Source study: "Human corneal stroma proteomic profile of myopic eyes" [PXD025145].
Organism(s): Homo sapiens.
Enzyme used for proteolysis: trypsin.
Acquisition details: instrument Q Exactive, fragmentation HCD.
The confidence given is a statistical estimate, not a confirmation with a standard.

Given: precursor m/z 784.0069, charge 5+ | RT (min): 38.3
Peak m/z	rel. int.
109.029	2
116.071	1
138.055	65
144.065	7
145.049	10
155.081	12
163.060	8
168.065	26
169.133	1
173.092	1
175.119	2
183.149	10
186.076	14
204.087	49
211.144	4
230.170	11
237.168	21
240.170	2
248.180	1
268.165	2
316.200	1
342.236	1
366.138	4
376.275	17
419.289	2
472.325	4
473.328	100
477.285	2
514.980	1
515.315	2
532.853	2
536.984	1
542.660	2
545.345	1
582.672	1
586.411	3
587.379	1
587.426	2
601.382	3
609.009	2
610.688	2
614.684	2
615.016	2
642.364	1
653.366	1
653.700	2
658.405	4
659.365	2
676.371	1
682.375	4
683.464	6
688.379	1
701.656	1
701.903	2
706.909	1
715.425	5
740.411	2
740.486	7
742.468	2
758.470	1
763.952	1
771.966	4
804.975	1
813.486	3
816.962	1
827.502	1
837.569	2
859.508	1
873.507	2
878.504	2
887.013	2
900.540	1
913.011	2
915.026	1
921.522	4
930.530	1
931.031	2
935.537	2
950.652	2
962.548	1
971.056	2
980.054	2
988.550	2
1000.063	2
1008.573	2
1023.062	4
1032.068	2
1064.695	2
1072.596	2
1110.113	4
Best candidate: not identified